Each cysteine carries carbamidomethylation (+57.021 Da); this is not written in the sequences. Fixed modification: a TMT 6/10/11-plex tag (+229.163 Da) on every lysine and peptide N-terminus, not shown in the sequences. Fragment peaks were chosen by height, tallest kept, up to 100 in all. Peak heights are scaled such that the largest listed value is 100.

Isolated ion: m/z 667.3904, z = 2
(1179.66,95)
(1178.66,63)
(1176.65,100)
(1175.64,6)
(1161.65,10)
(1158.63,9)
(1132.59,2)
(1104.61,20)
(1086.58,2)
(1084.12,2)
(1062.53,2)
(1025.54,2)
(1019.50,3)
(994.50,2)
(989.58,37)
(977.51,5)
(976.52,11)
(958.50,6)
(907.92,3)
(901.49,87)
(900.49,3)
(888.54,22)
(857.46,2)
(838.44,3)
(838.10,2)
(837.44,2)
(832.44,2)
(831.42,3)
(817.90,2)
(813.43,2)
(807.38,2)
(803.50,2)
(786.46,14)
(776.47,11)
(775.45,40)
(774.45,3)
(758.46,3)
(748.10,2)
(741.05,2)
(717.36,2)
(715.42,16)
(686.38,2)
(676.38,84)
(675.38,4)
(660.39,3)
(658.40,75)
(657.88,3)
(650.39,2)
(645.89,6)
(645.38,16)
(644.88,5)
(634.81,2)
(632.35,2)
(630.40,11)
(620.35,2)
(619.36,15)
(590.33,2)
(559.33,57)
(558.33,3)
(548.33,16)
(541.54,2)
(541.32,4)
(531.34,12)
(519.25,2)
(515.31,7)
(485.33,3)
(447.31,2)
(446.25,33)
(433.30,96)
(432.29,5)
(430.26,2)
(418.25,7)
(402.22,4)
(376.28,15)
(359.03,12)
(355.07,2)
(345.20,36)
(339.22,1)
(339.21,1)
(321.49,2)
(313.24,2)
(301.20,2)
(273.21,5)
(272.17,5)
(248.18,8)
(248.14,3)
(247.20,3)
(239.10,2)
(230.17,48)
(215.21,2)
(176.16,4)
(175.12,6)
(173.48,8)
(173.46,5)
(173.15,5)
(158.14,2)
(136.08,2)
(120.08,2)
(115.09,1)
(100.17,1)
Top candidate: DTLVGADGK, probability 99%
Mods: only the fixed ones; Chemical formula: C52[13C]8H102N12[15N]2O19; Matched intensity: 57%; Backbone bonds with an ion: 8 of 8; Taxon: Chlamydomonas reinhardtii; Measured neutral mass: 1332.766 Da; Residues whose order the peaks leave open: none
Matched peaks:
| m/z | ion |
|---|---|
| 230.17 | tag ion |
| 345.20 | b_1 |
| 376.28 | y_1 |
| 418.25 | a_2 |
| 433.30 | y_2 |
| 446.25 | b_2 |
| 531.34 | a_3 |
| 541.32 | b_3-H2O |
| 548.33 | y_3 |
| 559.33 | b_3 |
| 619.36 | y_4 |
| 630.40 | a_4 |
| 658.40 | b_4 |
| 676.38 | y_5 |
| 715.42 | b_5 |
| 758.46 | a_6 |
| 775.45 | y_6 |
| 786.46 | b_6 |
| 888.54 | y_7 |
| 901.49 | b_7 |
| 958.50 | b_8 |
| 989.58 | y_8 |

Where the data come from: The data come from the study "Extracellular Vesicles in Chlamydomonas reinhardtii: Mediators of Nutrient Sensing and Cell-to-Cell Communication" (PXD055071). This one is from Chlamydomonas reinhardtii. The sample: material: extracellular vesicles from culture medium. Protease used: trypsin. Acquired on Orbitrap Fusion with HCD.